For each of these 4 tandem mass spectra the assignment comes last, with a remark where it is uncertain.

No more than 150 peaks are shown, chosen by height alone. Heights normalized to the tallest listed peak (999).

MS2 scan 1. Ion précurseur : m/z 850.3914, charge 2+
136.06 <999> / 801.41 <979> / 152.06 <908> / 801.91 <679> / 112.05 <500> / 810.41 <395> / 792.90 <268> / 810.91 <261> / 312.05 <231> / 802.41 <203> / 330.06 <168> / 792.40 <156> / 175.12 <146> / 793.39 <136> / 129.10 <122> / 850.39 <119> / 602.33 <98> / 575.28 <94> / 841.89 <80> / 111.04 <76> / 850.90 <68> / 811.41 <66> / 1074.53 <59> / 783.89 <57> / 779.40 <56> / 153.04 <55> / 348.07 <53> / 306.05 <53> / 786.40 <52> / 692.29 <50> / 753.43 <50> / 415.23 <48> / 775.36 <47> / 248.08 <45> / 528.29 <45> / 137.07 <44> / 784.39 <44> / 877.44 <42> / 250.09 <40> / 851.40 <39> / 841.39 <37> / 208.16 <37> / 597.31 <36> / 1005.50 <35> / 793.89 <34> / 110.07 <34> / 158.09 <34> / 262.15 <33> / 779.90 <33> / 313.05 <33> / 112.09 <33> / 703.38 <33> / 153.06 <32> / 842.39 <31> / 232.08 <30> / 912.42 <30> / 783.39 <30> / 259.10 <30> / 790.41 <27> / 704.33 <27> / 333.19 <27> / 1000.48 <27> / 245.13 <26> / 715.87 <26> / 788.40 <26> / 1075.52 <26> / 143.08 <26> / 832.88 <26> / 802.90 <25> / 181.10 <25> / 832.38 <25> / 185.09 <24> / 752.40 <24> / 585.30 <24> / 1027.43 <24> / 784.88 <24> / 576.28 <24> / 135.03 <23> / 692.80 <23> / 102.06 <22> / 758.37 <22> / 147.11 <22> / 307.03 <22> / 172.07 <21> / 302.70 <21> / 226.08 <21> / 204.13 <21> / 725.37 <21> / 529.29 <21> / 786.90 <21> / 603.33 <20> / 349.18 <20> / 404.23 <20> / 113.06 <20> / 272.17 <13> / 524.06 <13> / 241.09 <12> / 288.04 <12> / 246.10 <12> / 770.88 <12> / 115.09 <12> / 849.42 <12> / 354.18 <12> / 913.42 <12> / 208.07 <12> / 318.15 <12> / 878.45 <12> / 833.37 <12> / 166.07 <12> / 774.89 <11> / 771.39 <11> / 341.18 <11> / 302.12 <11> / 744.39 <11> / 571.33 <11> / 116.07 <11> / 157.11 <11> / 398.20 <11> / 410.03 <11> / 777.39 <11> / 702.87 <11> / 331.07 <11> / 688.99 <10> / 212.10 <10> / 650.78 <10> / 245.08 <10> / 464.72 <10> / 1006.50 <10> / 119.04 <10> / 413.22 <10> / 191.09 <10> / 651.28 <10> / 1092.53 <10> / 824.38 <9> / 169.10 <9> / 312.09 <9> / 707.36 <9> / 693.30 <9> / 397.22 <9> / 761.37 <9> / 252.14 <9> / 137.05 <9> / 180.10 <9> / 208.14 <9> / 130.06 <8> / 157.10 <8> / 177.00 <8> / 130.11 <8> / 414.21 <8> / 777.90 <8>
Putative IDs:
1. NGSLRS[Phospho]QSSTPTAASR 98%
Calculated mass: 1698.7686 Da
Precursor mass error: -0.2 ppm
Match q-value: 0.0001
Organism: Neurospora crassa
Peak labels: y1 (175.12) | y2 (262.15) | y3 (333.19) | y4 (404.23) | y6 (602.33) | y7 (703.38) | y8 (790.41) | y9 (877.44) | y10 (1005.50) | b2 (172.07) | b3 (259.10) | b5 (528.29) | y1-H2O (157.11) | y1-NH3 (158.09) | y2-NH3 (245.13) | y6-NH3 (585.30) | y11-H3PO4 (1074.53) | y14-H3PO4++ (715.87) | y15-H3PO4++ (744.39) | b3-H2O (241.09) | b4-H2O (354.18) | b6-H3PO4 (597.31) | b7-H3PO4 (725.37) | b10-H3PO4 (1000.48) | precursor-H3PO4++ (801.41) | precursor-H2O++ (841.39) | precursor-NH3++ (841.89) | precursor++ (850.39) | internal-PTAA (341.18) | immonium R-NH3 (112.09) | y6 M+1 (603.33) | precursor-H3PO4++ M+1 (801.91) | precursor-H3PO4++ M+2 (802.41) | precursor-H3PO4++ M+3 (802.90) | precursor-NH3++ M+1 (842.39) | precursor++ M+1 (850.90) | precursor++ M+2 (851.40) | y10 M+1 (1006.50) | y11-H3PO4 M+1 (1075.52)

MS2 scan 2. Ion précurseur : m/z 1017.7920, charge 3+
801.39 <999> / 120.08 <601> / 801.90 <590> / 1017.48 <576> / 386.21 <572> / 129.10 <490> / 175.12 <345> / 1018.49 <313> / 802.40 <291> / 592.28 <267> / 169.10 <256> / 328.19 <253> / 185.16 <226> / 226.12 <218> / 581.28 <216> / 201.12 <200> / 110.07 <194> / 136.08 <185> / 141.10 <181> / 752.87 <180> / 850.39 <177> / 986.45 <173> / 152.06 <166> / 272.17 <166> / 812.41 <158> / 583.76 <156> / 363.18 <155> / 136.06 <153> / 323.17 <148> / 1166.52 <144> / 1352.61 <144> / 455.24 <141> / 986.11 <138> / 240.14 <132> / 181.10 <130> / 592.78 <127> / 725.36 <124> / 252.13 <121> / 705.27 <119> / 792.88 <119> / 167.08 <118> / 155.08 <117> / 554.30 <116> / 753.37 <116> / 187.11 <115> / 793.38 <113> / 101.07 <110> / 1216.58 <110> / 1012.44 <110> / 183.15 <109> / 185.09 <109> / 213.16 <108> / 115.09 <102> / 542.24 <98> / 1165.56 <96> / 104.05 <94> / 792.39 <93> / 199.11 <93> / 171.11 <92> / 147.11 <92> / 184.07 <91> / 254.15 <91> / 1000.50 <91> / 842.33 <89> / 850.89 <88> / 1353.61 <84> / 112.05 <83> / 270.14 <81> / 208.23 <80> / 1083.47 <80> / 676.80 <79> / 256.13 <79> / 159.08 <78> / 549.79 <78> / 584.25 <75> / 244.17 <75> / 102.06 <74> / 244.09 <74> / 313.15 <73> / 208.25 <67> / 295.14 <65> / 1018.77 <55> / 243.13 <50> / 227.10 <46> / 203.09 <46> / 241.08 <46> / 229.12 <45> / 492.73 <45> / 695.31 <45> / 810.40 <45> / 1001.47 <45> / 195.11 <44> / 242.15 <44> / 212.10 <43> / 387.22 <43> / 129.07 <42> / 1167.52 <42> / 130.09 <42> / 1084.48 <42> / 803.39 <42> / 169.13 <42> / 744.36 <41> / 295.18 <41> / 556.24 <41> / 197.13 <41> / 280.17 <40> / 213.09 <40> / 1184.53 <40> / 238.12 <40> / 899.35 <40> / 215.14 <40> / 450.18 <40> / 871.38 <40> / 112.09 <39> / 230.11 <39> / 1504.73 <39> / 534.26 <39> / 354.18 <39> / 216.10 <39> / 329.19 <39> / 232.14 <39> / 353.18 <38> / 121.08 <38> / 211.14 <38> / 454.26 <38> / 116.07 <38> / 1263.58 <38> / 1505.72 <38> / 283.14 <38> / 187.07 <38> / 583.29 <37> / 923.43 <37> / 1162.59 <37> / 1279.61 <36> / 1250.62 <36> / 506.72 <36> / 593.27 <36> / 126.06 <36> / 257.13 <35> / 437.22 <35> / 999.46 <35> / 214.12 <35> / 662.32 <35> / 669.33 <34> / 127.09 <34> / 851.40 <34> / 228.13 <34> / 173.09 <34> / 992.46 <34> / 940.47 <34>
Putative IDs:
1. MSADHYHGIATPAPPGAGGPQQSGNVS[Phospho]PGGR 99%
Calculated mass: 3050.3454 Da
Precursor mass error: +2.9 ppm
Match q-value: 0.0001
Organism: Neurospora crassa
Peak labels: y1 (175.12) | y2 (232.14) | y4 (386.21) | y11 (1166.52) | y11++ (583.76) | y12 (1263.58) | y18++ (850.39) | b6 (705.27) | b7 (842.33) | b8 (899.35) | b8++ (450.18) | b9 (1012.44) | b9++ (506.72) | b10 (1083.47) | b10++ (542.24) | b11 (1184.53) | b11++ (592.78) | b13 (1352.61) | b13++ (676.80) | y5-H3PO4 (455.24) | y6-H3PO4 (554.30) | y8-H3PO4 (725.36) | y8-H3PO4++ (363.18) | y9-H3PO4 (812.41) | y10-H3PO4 (940.47) | y12-H3PO4 (1165.56) | y12-H3PO4++ (583.29) | y14-H3PO4 (1279.61) | y17-H3PO4 (1504.73) | y17-H3PO4++ (752.87) | y18-H3PO4++ (801.39) | internal-GGP (212.10) | internal-PGA (226.12) | internal-GIA (242.15) | internal-PPG (252.13) | internal-ATP (270.14) | internal-GPQ (283.14) | internal-APPG (323.17) | internal-PQQ (354.18) | internal-PPGAGG (437.22) | immonium Q (101.07) | immonium M (104.05) | immonium H (110.07) | immonium R-NH3 (112.09) | immonium Y (136.08) | y4 M+1 (387.22) | b11++ M+1 (593.27) | y17-H3PO4++ M+1 (753.37) | y18-H3PO4++ M+1 (801.90) | y18-H3PO4++ M+2 (802.40) | y18++ M+1 (850.89) | b10 M+1 (1084.48) | y11 M+1 (1167.52) | b13 M+1 (1353.61)

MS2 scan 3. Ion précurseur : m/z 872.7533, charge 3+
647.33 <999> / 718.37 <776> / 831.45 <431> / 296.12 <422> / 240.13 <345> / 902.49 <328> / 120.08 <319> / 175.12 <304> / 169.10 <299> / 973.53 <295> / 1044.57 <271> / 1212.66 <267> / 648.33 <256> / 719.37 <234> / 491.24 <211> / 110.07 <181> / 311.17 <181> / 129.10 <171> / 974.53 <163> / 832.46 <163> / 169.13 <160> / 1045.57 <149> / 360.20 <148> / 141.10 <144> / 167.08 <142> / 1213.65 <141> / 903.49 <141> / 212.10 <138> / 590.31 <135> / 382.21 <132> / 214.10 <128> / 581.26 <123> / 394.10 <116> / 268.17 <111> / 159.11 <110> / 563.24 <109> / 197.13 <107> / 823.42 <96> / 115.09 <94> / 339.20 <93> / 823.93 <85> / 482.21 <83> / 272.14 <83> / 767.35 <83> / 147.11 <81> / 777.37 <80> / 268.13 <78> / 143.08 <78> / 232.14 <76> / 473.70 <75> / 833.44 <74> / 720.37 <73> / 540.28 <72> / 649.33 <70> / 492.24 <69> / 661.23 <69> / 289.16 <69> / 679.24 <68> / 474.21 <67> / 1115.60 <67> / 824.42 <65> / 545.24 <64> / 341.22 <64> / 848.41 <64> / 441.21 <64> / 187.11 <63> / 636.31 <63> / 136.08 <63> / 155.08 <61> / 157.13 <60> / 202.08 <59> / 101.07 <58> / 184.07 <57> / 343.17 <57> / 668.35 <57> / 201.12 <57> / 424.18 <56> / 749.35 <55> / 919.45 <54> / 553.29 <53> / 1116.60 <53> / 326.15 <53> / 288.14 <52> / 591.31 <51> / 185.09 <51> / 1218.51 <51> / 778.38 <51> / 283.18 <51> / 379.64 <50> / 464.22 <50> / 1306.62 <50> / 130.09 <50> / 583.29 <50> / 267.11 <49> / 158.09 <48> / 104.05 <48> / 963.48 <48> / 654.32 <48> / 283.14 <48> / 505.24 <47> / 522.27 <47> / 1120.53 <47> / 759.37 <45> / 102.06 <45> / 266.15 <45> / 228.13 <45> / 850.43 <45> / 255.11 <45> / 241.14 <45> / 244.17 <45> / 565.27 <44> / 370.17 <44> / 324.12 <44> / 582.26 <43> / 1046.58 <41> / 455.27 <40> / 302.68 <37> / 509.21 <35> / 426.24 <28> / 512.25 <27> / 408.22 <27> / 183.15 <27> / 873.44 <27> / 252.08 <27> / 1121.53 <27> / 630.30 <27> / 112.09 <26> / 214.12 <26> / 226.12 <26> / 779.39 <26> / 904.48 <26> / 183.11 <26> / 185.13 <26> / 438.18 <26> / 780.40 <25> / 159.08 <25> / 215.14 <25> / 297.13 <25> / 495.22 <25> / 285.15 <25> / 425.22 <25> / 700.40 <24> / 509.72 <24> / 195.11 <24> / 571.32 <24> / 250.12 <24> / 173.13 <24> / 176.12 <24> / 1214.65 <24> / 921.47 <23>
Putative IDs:
1. SVPSEPST[Phospho]PVAASNPAAAAIAGVMANR 35%
2. SVPSEPS[Phospho]TPVAASNPAAAAIAGVMANR 30%
3. SVPSEPSTPVAAS[Phospho]NPAAAAIAGVMANR 15%
4. SVPS[Phospho]EPSTPVAASNPAAAAIAGVMANR 10%
Organism: Neurospora crassa
Peak labels (first sequence): y1 (175.12) | y2 (289.16) | y3 (360.20) | y4 (491.24) | y5 (590.31) | y6 (647.33) | y7 (718.37) | y8 (831.45) | y9 (902.49) | y10 (973.53) | y11 (1044.57) | y12 (1115.60) | y13 (1212.66) | y24+++ (778.38) | b2 (187.11) | y1-NH3 (158.09) | y2-NH3 (272.14) | y3-NH3 (343.17) | y4-NH3 (474.21) | y6-NH3 (630.30) | b2-H2O (169.10) | b3-H2O (266.15) | b8-H3PO4 (767.35) | b10-H3PO4 (963.48) | b14-H3PO4 (1306.62) | a2 (159.11) | internal-AA-CO (115.09) | internal-AA (143.08) | internal-AI-CO (157.13) | internal-AS (159.08) | internal-PS-H2O (167.08) | internal-VP-CO (169.13) | internal-SN-H2O (184.07) | internal-PS (185.09) | internal-AI (185.13) | internal-VP (197.13) | internal-SN (202.08) | internal-NP (212.10) | internal-AAA (214.12) | internal-AGV (228.13) | internal-PAA (240.13) | internal-PVA (268.17) | internal-NPA (283.14) | internal-AAAA (285.15) | internal-GVM (288.14) | internal-PAAA (311.17) | internal-PVAA (339.20) | internal-IAGV (341.22) | internal-ASNP (370.17) | internal-PAAAA (382.21) | internal-PVAAS (426.24) | internal-PVAASN (540.28) | internal-PSEPST[Phospho] (679.24) | immonium E (102.06) | immonium M (104.05) | immonium R-NH3 (112.09) | y1 M+1 (176.12) | internal-PAA M+1 (241.14) | y4 M+1 (492.24) | y5 M+1 (591.31) | y6 M+1 (648.33) | y6 M+2 (649.33) | y7 M+1 (719.37) | y8 M+1 (832.46) | y9 M+1 (903.49) | y10 M+1 (974.53) | y11 M+1 (1045.57) | y11 M+2 (1046.58) | y12 M+1 (1116.60) | y13 M+1 (1213.65) | y13 M+2 (1214.65)

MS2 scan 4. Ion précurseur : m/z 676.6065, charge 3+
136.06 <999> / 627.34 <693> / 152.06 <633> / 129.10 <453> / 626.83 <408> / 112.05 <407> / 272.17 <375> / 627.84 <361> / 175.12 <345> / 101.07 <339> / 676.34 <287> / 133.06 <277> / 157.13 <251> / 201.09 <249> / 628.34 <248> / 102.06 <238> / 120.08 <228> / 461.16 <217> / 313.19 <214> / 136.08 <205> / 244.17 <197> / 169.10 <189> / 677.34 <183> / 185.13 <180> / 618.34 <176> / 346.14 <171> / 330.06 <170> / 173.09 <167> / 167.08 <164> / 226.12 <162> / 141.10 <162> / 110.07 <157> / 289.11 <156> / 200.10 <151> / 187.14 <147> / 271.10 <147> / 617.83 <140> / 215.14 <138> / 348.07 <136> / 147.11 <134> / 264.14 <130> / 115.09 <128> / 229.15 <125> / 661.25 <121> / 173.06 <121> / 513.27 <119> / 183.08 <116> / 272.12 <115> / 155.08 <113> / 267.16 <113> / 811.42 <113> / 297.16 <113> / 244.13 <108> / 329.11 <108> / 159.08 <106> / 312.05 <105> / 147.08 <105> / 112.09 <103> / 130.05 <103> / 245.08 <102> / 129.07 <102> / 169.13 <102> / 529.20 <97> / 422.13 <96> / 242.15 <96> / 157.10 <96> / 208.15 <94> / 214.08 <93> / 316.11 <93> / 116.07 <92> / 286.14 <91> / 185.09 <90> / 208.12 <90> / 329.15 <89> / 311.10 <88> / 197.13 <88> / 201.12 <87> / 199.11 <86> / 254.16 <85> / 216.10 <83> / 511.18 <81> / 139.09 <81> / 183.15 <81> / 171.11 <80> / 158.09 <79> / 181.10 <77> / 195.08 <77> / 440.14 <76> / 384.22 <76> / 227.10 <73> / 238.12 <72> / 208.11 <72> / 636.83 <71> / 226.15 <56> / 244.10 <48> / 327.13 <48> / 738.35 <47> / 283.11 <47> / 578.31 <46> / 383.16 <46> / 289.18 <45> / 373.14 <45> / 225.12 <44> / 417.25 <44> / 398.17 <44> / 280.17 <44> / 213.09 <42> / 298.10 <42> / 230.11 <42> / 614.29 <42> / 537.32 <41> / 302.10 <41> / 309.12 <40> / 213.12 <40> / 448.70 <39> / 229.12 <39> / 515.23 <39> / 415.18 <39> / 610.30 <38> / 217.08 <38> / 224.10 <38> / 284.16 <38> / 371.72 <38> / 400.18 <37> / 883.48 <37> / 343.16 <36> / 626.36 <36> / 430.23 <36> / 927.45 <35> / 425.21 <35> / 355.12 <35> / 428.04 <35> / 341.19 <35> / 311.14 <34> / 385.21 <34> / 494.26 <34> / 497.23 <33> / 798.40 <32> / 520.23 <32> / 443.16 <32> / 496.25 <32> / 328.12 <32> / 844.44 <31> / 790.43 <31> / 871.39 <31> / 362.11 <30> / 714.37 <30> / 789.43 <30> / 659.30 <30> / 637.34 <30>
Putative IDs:
1. ALQAELGDEADGVAEDGS[Phospho]SN 45%
2. ALQAELGDEADGVAEDGSS[Phospho]N 40%
Organism: Neurospora crassa
Peak labels (first sequence): y1 (133.06) | b2 (185.13) | b3 (313.19) | b4 (384.22) | b5 (513.27) | b6 (626.36) | b8 (798.40) | y3-H3PO4 (289.11) | y4-H3PO4 (346.14) | y5-H3PO4 (461.16) | y7-H3PO4 (661.25) | a2 (157.13) | immonium Q (101.07) | immonium E (102.06)

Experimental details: This one is from Neurospora crassa. enzyme=trypsin. The mass spectrometer was Q Exactive.